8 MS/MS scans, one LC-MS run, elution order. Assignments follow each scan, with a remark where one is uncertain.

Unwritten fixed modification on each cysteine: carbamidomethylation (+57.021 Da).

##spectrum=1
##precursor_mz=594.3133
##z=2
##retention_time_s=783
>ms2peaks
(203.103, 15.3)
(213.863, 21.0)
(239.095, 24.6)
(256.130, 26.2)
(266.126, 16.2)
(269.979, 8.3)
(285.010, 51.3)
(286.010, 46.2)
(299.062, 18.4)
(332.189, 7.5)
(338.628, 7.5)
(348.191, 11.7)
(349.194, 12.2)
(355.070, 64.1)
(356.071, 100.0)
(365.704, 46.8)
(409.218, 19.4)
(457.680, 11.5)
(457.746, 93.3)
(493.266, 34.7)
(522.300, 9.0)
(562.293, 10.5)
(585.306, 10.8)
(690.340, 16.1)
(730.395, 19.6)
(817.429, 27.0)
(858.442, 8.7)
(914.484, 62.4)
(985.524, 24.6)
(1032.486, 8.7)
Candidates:
- TTAPSHAK[+72.0211]FR, probability 80%
What each peak is: 457.746 -> y7(2+); 914.484 -> y7; 365.704 -> y5(2+); 493.266 -> y8(2+); 817.429 -> y6; 256.130 -> b3-H2O; 985.524 -> y8; 730.395 -> y5; 409.218 -> y6(2+); 203.103 -> b2; 348.191 -> internal-K[+72.0211]F; 585.306 -> precursor-H2O(2+); 522.300 -> y3

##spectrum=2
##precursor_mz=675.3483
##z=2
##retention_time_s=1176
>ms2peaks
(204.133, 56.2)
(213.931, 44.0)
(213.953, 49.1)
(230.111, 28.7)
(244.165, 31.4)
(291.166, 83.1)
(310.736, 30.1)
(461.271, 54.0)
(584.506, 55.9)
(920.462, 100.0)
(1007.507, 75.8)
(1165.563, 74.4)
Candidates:
- LAGTSGSDK[+72.0211]GLSGK, probability 40%
What each peak is: 920.462 -> y9; 291.166 -> y3; 1007.507 -> y10; 1165.563 -> y12; 204.133 -> y2; 461.271 -> y5; 230.111 -> internal-AGT

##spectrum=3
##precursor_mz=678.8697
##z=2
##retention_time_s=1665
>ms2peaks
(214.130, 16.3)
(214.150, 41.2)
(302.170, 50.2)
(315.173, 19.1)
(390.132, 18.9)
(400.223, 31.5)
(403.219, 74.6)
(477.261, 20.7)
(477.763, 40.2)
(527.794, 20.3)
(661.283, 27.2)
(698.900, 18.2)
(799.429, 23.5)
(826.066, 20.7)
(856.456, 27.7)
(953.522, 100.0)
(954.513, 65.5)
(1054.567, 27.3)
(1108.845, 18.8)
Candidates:
- TK[+72.0211]TPGPGAQSALR as its M+1 isotope, probability 40%
What each peak is: 953.522 -> y10; 403.219 -> b3; 302.170 -> b2; 477.763 -> y10(2+) iso1; 400.223 -> y8(2+); 856.456 -> y9; 1054.567 -> y11; 799.429 -> y8; 477.261 -> y10(2+); 527.794 -> y11(2+)

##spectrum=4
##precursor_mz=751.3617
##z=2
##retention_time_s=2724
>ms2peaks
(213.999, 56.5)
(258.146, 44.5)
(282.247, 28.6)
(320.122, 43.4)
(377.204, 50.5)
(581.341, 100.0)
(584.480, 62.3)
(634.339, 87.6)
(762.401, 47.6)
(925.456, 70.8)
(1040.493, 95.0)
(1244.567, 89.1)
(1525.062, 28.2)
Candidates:
- SAVGFDYQGK[+72.0211]TEK, probability 75%
What each peak is: 1040.493 -> y8; 1244.567 -> y10; 634.339 -> y5; 925.456 -> y7; 377.204 -> y3; 762.401 -> y6; 258.146 -> b3; 320.122 -> internal-GFD

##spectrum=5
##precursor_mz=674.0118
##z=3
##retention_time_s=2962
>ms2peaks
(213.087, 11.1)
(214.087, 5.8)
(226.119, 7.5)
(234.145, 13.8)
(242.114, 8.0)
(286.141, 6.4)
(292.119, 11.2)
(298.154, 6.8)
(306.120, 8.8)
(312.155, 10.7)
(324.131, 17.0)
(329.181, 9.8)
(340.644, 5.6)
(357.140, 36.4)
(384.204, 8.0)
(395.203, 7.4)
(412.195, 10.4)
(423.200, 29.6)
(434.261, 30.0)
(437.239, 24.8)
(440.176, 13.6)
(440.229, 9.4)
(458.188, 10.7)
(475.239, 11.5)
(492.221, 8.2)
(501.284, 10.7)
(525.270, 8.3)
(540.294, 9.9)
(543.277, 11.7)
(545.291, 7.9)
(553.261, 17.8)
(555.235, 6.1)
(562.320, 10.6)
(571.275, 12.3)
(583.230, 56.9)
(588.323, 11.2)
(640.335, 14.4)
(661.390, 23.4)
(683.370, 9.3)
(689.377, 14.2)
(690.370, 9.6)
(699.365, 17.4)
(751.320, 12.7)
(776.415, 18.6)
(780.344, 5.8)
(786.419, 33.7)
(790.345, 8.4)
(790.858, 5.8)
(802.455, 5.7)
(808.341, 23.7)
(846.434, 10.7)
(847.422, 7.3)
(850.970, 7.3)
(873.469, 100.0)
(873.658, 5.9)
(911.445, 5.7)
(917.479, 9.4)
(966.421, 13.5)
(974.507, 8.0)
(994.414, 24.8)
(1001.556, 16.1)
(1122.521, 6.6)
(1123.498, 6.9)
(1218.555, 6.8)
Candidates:
- K[+72.0211]PKAEGYAEGDLTLYHR, probability 30%
- KPK[+72.0211]AEGYAEGDLTLYHR, probability 10%
Same sequence; the site is what is uncertain.
What each peak is for the leading candidate: 689.377 -> y5; 475.239 -> y3; 588.323 -> y4; 846.434 -> b7; 917.479 -> b8; 683.370 -> b6; 974.507 -> y8; 1218.555 -> b11; 802.455 -> y6

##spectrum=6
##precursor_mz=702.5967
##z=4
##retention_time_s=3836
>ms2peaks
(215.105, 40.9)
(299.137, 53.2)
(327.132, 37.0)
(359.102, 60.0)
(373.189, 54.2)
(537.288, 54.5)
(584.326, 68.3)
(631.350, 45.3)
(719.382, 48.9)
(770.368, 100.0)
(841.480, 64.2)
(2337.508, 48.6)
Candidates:
- KPGDGEVSPSTEDAPFQHSPLGK[+72.0211]AAGR, probability 30%
What each peak is: 770.368 -> b8; 841.480 -> y8; 373.189 -> internal-PFQ; 719.382 -> y13(2+); 631.350 -> y6; 327.132 -> internal-PGDG

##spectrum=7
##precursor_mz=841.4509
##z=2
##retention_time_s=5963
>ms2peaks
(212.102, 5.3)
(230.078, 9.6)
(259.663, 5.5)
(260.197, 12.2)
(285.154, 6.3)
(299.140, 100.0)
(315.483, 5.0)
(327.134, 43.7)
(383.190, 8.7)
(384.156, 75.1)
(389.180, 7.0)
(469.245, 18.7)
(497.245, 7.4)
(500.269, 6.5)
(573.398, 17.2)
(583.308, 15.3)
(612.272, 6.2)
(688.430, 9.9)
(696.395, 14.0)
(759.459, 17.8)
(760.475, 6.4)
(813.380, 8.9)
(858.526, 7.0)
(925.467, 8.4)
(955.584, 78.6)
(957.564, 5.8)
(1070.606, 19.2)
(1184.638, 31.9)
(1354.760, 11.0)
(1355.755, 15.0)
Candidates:
- YYGINDPVADK[+72.0211]LLK as its M+1 isotope, probability 90%
What each peak is: 299.140 -> a2; 955.584 -> y8; 384.156 -> b3; 327.134 -> b2; 1184.638 -> y10; 1070.606 -> y9; 469.245 -> a4; 759.459 -> y6; 573.398 -> y4; 583.308 -> internal-PVADK[+72.0211]; 1355.755 -> y12 iso1; 696.395 -> internal-PVADK[+72.0211]L; 260.197 -> y2; 1354.760 -> y12; 688.430 -> y5; 230.078 -> internal-ND; 383.190 -> internal-DPVA; 497.245 -> b4; 858.526 -> y7; 500.269 -> internal-ADK[+72.0211]L; 285.154 -> internal-GIN

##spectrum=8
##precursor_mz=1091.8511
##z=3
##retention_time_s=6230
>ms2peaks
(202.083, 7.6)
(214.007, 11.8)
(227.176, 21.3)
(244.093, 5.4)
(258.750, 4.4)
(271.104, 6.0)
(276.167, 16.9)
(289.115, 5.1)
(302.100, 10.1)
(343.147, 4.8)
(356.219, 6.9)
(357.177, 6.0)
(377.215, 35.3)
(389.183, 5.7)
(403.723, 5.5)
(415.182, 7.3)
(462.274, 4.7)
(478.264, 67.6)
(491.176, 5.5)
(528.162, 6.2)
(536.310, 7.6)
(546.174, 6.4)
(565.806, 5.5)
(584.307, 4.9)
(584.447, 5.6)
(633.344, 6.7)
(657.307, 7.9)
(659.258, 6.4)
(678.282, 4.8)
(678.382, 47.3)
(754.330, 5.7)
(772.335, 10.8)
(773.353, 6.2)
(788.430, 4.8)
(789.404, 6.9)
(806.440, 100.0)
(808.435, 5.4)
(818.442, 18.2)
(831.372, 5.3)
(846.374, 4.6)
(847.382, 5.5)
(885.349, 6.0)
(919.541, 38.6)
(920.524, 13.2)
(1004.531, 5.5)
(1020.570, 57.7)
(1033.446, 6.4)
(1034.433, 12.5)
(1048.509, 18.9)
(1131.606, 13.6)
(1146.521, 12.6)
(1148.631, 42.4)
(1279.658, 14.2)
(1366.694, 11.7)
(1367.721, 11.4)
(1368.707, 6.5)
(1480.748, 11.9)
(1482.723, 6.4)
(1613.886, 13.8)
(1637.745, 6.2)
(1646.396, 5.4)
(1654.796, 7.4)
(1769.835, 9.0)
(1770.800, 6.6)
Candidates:
- LLEDGEDFNLGDALDSSNSMQTIQK[+72.0211]TTTR as its M+2 isotope, probability 85%
What each peak is: 806.440 -> y6; 478.264 -> y4; 1020.570 -> y8; 678.382 -> y5; 1148.631 -> y9; 377.215 -> y3; 227.176 -> b2; 276.167 -> y2; 1279.658 -> y10; 1131.606 -> y9-NH3; 1146.521 -> b10; 1480.748 -> y12; 1366.694 -> y11; 772.335 -> b7; 302.100 -> internal-EDG; 1769.835 -> y15; 657.307 -> b6; 202.083 -> internal-SN; 1654.796 -> y14; 415.182 -> internal-LEDG; 356.219 -> b3; 789.404 -> y6-NH3; 1033.446 -> b9; 357.177 -> internal-LGDA; 271.104 -> internal-SSN-H2O; 754.330 -> b7-H2O; 403.723 -> y6(2+); 565.806 -> y9-H2O(2+); 244.093 -> internal-GDA; 289.115 -> internal-SSN; 788.430 -> y6-H2O

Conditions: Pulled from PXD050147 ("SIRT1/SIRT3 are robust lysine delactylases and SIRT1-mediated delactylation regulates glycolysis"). Sample species: Homo sapiens. Sample details: strain: HepG2; material: cells; health: hepatoblastoma; genotype: SIRT1 knockout; extract: lysine lactylation peptide enrichment (pan anti-Kla). Protein digestion was performed with trypsin. The instrument in this experiment was Q Exactive HF; ions were fragmented by HCD.